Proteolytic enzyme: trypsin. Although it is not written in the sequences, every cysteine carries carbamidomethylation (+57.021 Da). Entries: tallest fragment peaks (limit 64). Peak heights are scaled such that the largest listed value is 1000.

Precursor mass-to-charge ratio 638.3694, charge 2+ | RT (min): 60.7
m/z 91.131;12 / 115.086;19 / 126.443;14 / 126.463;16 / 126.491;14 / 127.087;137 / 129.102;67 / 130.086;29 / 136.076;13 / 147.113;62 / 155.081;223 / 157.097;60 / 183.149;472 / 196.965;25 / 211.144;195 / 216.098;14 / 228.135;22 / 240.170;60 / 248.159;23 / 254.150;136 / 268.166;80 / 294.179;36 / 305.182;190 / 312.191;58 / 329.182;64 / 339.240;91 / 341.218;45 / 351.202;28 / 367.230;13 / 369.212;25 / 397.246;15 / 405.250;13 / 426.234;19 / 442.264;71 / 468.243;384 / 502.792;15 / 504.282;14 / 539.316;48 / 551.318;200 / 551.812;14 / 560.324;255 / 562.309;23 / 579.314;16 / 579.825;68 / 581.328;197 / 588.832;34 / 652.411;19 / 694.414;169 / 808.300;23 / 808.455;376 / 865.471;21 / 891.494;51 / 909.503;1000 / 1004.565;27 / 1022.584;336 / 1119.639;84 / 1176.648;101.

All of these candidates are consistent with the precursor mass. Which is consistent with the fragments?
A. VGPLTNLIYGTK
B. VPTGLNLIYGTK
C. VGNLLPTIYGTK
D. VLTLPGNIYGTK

(A)
A count of matched b and y ions gives 16 for A, 9 for B, 10 for C and 7 for D.

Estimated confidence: firm
Marked peaks: 909.503 -> y8; 183.149 -> int. PL-CO; 468.243 -> y4; 808.455 -> y7; 1022.584 -> y9; 560.324 -> y10++; 155.081 -> int. GP; 551.318 -> y10-H2O++; 581.328 -> y5; 211.144 -> int. PL; 305.182 -> y3; 694.414 -> y6; 127.087 -> int. GP-CO; 254.150 -> b3; 1176.648 -> y11; 339.240 -> a4; 1119.639 -> y10; 268.166 -> int. GPL; 442.264 -> int. LTNL; 579.825 -> y11-H2O++; 129.102 -> a2; 329.182 -> int. LTN; 147.113 -> y1; 157.097 -> b2; 312.191 -> int. PLT; 891.494 -> y8-H2O; 539.316 -> int. PLTNL; 341.218 -> int. NLI; 294.179 -> int. PLT-H2O; 588.832 -> y11++; 130.086 -> y1-NH3; 1004.565 -> y9-H2O; 369.212 -> int. GPLT; 248.159 -> y2; 228.135 -> int. NL; 426.234 -> int. PLTN; 502.792 -> y9-H2O++; 551.812 -> y10-NH3++; 504.282 -> int. NLIY; 216.098 -> int. TN; 136.076 -> immonium Y; 367.230 -> b4